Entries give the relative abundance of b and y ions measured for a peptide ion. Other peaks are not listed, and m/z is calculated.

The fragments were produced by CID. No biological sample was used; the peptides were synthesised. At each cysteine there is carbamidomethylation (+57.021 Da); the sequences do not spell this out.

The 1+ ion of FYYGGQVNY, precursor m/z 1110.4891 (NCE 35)
395.193	1	y(3)
474.202	5	b(3)
523.251	4	y(4)
531.224	2	b(4)
580.273	4	y(5)
588.245	5	b(5)
637.294	12	y(6)
716.304	36	b(6)
800.357	53	y(7)
815.372	100	b(7)
929.415	58	b(8)
963.421	2	y(8)

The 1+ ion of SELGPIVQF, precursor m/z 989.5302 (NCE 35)
294.145	2	y(2)
393.213	5	y(3)
484.240	2	b(5)
597.324	24	b(6)
603.350	34	y(5)
660.372	54	y(6)
696.393	100	b(7)
773.456	64	y(7)
824.451	87	b(8)

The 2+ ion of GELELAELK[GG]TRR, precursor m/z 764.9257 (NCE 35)
300.155	5	b(3)
429.198	6	b(4)
432.268	1	y(3)
458.770	1	y(6)²⁺
494.288	3	y(7)²⁺
542.282	7	b(5)
550.830	42	y(8)²⁺
599.819	1	b(10)²⁺
613.319	10	b(6)
615.352	5	y(9)²⁺
671.894	100	y(10)²⁺
674.406	3	y(4)
677.870	2	b(11)²⁺
736.415	16	y(11)²⁺
742.362	10	b(7)
787.490	9	y(5)
855.446	3	b(8)
916.532	1	y(6)
987.569	3	y(7)
1097.584	2	b(9)
1100.653	1	y(8)
1354.733	13	b(11)

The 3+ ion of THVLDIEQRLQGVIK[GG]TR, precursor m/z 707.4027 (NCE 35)
239.114	28	b(2)
276.167	6	y(2)
283.650	2	b(5)²⁺
338.182	39	b(3)
340.192	1	b(6)²⁺
394.243	1	y(6)²⁺
404.714	3	b(7)²⁺
451.266	10	b(4)
468.743	3	b(8)²⁺
514.814	2	y(8)²⁺
518.305	6	y(3)
546.793	10	b(9)²⁺
566.293	15	b(5)
592.865	11	y(9)²⁺
603.336	10	b(10)²⁺
631.389	16	y(4)
656.894	47	y(10)²⁺
667.365	23	b(11)²⁺
679.377	17	b(6)
695.875	33	b(12)²⁺
721.415	27	y(11)²⁺
730.457	3	y(5)
745.410	12	b(13)²⁺
777.957	59	y(12)²⁺
787.478	15	y(6)
801.952	4	b(14)²⁺
808.420	12	b(7)
835.471	73	y(13)²⁺
892.013	100	y(14)²⁺
915.537	7	y(7)
923.021	6	b(15)²⁺
936.479	2	b(8)
941.547	96	y(15)²⁺
973.545	6	b(16)²⁺
1010.077	5	y(16)²⁺
1028.621	2	y(8)

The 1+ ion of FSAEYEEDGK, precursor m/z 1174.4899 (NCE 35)
435.187	6	b(4)
448.204	27	y(4)
577.246	44	y(5)
598.251	5	b(5)
727.293	21	b(6)
740.310	100	y(6)
856.336	21	b(7)
869.352	42	y(7)
940.389	73	y(8)
971.363	90	b(8)
1027.422	15	y(9)
1028.384	18	b(9)

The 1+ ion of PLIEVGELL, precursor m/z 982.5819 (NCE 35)
324.228	3	b(3)
453.271	18	b(4)
530.318	5	y(5)
552.339	23	b(5)
609.361	7	b(6)
659.361	4	y(6)
738.403	60	b(7)
772.445	2	y(7)
851.487	100	b(8)